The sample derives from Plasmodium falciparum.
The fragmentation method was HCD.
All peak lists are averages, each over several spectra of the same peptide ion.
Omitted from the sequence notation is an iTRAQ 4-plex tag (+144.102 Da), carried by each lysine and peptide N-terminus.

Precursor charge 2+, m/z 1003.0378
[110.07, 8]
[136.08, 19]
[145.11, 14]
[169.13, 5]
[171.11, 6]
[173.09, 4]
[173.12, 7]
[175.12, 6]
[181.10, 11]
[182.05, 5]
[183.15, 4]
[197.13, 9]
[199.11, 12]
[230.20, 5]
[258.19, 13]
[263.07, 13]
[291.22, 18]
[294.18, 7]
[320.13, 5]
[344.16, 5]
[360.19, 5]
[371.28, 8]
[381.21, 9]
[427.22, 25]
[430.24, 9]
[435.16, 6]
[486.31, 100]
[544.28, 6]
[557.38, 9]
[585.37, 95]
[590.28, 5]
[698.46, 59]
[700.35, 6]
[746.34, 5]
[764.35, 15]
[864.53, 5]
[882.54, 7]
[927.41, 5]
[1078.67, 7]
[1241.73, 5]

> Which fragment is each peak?
y7 (764.35), y8 (927.41), b1 (258.19), b2 (371.28), b3 (486.31), b4 (585.37), b5 (698.46), b7 (882.54), b9 (1078.67), b10 (1241.73), y2-H2O (173.09), y3-H2O (320.13), y4-H2O (435.16), y7-CH4SO (700.35), y7-H2O (746.34), b7-H2O (864.53), a1 (230.20), a4 (557.38), int PV-CO (169.13), int PT-CO (171.11), int PT-H2O (181.10), int PV (197.13), int PT (199.11), int DM[+15.9949] (263.07), int PVY (360.19), int PSPV (381.21), int PTID (427.22), int PSPVY (544.28), immonium Y (136.08), intact tag (145.11)

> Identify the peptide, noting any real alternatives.
IIDVLPSPVYPTIDM[+15.9949]TA
Confidence: very high

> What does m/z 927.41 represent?
For m/z 927.41, the assignment is y8: the last 8 residues (YPTIDMTA), charge 1+.

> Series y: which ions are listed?
y7 and y8.